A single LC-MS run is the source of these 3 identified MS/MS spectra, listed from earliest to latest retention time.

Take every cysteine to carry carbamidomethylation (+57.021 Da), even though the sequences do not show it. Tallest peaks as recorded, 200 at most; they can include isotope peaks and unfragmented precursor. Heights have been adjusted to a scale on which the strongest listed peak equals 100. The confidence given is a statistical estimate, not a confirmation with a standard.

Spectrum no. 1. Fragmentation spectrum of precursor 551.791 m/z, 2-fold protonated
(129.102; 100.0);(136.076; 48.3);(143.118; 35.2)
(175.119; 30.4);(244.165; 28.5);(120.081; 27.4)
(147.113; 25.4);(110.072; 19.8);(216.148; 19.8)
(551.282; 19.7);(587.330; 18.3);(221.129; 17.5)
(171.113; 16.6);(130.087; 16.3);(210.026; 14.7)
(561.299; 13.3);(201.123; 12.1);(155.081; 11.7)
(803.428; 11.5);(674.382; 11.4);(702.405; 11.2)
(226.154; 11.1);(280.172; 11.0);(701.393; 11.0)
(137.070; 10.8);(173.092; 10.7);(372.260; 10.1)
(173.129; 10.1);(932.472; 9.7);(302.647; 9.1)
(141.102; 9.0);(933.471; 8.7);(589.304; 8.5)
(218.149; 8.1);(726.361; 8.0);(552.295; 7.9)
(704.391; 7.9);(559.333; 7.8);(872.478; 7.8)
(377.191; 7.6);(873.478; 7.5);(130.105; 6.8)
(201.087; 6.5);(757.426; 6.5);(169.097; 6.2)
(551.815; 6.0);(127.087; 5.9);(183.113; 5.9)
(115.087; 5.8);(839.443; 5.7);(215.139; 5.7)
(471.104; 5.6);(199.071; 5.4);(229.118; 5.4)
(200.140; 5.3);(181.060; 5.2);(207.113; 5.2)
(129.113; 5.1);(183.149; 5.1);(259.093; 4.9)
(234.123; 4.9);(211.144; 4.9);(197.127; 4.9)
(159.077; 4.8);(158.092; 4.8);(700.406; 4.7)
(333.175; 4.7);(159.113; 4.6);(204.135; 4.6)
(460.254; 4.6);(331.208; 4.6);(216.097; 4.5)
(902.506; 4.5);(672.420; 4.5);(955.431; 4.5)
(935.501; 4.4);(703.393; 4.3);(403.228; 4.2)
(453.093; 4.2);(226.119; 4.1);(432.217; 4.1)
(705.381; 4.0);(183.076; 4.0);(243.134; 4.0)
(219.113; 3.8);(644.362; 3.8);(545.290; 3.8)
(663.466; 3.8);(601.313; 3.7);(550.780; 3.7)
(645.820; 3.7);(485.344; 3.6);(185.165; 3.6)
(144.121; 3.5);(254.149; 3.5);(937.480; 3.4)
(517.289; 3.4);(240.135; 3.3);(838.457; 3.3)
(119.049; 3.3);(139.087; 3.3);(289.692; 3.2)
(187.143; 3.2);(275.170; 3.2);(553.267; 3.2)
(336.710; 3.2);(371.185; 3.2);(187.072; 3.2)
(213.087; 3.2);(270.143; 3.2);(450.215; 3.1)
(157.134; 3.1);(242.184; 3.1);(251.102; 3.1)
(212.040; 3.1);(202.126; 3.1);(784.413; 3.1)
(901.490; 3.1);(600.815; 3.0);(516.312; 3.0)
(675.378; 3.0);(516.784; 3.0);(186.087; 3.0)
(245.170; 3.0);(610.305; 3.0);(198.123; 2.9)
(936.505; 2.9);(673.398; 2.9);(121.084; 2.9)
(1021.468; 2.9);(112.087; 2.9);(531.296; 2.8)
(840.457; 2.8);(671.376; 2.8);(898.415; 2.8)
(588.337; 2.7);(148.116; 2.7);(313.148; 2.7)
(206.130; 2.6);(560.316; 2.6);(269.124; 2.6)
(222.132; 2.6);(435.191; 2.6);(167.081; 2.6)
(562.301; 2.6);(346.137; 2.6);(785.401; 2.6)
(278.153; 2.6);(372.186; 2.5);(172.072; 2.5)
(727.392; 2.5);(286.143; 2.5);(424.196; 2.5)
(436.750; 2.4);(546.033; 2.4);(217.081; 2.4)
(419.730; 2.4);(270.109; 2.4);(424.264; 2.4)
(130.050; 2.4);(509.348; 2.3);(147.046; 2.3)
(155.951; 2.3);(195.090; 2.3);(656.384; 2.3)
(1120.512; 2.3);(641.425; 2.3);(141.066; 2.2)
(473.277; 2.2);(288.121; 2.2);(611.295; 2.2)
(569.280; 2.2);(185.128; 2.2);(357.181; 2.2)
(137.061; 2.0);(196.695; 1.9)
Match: AVEEITEGVR
Confidence: 0.99
Protein: DNA/RNA-binding protein Alba-like domain-containing protein (LOC100843564, I1HCH3)
Identified fragments: y1 175.12 | y3 331.21 | y4 460.25 | y5 561.30 | y6 674.38 | y7 803.43 | y8 932.47 | b2 171.11 | y1-NH3 158.09 | y6-H2O 656.38 | a2 143.12 | immonium R-NH3 112.09 | immonium R 129.11 | a2 M+1 144.12 | y5 M+1 562.30 | y8 M+1 933.47

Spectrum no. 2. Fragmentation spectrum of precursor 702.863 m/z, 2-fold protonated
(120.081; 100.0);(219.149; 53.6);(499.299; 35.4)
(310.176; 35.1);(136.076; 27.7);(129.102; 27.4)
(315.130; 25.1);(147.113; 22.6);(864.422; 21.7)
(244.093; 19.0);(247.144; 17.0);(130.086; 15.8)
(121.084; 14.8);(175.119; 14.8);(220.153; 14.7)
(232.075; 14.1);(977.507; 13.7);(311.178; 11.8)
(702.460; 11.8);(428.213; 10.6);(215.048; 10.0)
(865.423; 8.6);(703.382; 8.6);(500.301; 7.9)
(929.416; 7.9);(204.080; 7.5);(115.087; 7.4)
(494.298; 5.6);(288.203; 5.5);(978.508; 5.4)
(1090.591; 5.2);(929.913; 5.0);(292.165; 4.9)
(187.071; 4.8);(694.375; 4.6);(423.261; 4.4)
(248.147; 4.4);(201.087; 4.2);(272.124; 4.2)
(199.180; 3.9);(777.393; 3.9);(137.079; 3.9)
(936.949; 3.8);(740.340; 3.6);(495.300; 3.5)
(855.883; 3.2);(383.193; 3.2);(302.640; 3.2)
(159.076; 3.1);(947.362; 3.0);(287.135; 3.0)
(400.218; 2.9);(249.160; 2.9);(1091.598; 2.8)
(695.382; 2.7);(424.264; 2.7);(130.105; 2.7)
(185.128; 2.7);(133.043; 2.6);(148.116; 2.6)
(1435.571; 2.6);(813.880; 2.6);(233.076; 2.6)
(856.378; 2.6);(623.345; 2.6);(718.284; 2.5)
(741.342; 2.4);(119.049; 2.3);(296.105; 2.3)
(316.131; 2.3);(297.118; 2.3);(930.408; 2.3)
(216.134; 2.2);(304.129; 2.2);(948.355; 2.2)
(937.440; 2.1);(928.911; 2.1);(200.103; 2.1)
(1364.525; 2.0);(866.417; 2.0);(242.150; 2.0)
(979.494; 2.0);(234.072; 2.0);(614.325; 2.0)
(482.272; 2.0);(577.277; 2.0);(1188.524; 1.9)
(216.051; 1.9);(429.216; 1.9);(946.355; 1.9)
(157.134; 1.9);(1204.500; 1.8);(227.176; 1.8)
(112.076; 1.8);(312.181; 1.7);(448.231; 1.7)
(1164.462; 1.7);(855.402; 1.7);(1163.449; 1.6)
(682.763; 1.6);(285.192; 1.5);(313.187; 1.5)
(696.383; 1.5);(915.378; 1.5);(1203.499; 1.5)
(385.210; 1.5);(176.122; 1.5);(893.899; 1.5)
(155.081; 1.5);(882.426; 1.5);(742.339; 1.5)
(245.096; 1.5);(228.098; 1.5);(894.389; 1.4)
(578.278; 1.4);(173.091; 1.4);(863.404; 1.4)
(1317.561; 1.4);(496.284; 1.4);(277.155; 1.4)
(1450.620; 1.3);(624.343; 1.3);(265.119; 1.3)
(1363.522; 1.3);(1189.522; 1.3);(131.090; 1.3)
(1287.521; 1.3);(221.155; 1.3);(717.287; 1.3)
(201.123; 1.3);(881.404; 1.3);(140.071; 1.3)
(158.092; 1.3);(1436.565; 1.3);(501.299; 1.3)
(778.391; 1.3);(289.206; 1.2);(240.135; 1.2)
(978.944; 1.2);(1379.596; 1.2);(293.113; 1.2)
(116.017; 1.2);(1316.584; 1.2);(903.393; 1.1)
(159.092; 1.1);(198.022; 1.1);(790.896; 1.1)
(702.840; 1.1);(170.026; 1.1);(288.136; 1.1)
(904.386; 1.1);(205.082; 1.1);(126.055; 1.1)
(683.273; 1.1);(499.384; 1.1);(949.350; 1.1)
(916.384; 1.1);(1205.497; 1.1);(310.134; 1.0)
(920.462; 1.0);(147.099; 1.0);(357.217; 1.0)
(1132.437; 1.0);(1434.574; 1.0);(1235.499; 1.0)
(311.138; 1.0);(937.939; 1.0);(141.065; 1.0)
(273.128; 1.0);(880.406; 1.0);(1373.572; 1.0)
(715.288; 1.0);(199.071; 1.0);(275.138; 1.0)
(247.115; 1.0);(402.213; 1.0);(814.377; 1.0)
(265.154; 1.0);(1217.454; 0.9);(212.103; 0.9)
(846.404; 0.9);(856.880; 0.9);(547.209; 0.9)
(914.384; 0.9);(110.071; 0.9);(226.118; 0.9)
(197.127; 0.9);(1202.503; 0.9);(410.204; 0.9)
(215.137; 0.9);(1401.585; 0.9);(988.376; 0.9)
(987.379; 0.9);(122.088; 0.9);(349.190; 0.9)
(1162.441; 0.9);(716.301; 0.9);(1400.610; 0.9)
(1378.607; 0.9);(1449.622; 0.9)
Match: DAGALISYDPNLR
Confidence: 0.99
Protein: fructokinase (LOC100831015, I1GZH8)
Identified fragments: y1 175.12 | y2 288.20 | y4 499.30 | y5 614.33 | y6 777.39 | y7 864.42 | y8 977.51 | y9 1090.59 | b2 187.07 | b3 244.09 | b4 315.13 | b5 428.21 | y1-NH3 158.09 | y4-NH3 482.27 | y7-H2O 846.40 | b4-H2O 297.12 | b5-H2O 410.20 | a2 159.08 | a4 287.14 | a5 400.22 | int(AGA) 200.10 | int(GAL) 242.15 | int(AGAL) 313.19 | immonium Y 136.08 | immonium Y M+1 137.08 | y1 M+1 176.12 | b3 M+1 245.10 | a4 M+1 288.14 | y2 M+1 289.21 | b4 M+1 316.13 | b5 M+1 429.22 | y4 M+1 500.30 | y6 M+1 778.39 | y7 M+1 865.42 | y8 M+1 978.51 | y9 M+1 1091.60

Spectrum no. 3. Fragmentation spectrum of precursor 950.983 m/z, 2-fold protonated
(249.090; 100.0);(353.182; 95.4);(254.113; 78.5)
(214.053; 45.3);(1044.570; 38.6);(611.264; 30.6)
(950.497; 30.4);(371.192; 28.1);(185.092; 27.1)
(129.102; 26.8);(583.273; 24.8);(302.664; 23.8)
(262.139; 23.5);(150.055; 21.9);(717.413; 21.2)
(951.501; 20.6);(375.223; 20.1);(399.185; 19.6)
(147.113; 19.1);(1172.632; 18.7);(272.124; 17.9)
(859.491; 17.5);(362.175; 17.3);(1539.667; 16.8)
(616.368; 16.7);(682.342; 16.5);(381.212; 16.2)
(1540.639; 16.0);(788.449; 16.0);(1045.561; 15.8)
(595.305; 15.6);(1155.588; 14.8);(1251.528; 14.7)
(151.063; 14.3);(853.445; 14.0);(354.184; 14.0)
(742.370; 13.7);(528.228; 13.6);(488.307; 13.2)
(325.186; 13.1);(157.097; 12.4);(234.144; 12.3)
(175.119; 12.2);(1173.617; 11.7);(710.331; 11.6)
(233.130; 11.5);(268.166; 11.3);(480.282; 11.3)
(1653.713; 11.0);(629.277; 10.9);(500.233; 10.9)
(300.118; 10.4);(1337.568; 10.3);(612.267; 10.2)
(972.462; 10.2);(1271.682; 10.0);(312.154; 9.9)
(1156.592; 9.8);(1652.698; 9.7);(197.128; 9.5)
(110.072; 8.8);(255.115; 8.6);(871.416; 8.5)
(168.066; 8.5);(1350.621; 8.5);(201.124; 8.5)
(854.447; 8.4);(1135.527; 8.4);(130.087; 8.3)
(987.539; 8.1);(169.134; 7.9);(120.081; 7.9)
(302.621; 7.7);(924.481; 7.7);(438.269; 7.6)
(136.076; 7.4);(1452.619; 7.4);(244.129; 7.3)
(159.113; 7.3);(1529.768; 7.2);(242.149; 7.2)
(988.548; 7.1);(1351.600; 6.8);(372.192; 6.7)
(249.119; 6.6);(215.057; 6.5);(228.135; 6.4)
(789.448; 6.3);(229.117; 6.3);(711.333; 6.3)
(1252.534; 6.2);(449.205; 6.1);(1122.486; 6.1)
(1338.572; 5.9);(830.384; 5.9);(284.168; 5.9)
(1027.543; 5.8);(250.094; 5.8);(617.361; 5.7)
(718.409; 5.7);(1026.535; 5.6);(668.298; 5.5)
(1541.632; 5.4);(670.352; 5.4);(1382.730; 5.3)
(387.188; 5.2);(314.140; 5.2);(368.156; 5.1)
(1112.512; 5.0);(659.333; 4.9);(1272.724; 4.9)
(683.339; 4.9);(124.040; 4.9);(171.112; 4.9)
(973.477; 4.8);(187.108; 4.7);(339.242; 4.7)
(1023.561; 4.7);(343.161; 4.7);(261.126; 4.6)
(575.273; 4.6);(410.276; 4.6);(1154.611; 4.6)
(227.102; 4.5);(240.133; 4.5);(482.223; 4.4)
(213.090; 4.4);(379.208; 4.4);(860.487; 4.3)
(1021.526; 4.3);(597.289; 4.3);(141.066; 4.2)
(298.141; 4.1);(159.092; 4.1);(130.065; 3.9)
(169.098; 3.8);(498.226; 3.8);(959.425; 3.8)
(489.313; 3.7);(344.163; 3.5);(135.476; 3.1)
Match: GLPVALVEYEGEQHGFR
Confidence: 0.90
Identified fragments: y1 175.12 | y3 379.21 | y7 830.38 | y8 959.43 | y9 1122.49 | y10 1251.53 | y11 1350.62 | b2 171.11 | b3 268.17 | b5 438.27 | y3-NH3 362.18 | a5 410.28 | immonium H 110.07 | immonium F 120.08 | immonium Y 136.08 | y10 M+1 1252.53

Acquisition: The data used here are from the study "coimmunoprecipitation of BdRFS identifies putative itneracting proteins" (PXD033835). Organism of origin: Brachypodium distachyon. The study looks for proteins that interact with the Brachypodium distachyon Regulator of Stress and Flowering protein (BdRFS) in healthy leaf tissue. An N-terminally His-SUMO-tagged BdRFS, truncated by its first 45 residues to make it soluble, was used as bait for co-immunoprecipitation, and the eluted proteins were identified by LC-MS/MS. Experimental condition: material: leaf; health: healthy; extract: co-immunoprecipitation eluate, in-gel trypsin digest. The proteins were cleaved with trypsin. MS instrument: Q Exactive HF | fragmentation: HCD.